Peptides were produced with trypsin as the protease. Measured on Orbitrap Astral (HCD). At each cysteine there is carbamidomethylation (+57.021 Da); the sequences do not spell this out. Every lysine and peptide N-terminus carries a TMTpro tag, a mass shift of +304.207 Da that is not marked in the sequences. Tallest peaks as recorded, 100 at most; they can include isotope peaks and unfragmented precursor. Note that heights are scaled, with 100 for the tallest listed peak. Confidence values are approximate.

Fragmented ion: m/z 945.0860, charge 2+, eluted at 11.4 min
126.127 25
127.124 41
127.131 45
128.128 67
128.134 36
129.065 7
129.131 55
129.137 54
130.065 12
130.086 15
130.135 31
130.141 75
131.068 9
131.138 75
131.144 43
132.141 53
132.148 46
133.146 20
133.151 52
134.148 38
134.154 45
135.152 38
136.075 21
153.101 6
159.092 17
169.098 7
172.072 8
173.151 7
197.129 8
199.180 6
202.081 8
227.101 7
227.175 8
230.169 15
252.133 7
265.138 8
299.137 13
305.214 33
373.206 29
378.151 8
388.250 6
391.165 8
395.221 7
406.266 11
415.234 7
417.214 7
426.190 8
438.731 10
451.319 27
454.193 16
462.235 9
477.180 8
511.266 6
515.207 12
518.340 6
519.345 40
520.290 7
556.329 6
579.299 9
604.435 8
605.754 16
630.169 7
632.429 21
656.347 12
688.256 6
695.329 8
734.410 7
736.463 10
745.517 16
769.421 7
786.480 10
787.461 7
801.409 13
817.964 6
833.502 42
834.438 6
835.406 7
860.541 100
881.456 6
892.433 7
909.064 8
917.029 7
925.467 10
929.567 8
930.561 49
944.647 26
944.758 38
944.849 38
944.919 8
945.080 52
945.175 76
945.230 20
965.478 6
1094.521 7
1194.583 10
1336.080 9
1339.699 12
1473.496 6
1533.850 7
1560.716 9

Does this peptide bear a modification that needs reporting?
No reportable modification.

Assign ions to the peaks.
y1 +K	451.319
y4 +GVE	736.463
y5 +P	833.502
y6 +P	930.561
b1 +T	406.266
b2 +L	519.345
b3 +I	632.429
b4 +L	745.517
b5 +D	860.541
a3	604.435
parent²⁺	945.080
internal PPG	252.133
tag ion	305.214
reporter	126.127
reporter	127.124
reporter	127.131
reporter	128.128
reporter	128.134
reporter	129.131
reporter	129.137
reporter	130.135
reporter	130.141
reporter	131.138
reporter	131.144
reporter	132.141
reporter	132.148
reporter	133.146
reporter	133.151
reporter	134.148
reporter	134.154
reporter	135.152

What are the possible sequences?
TLILDVPPGVEK [confident, 99%]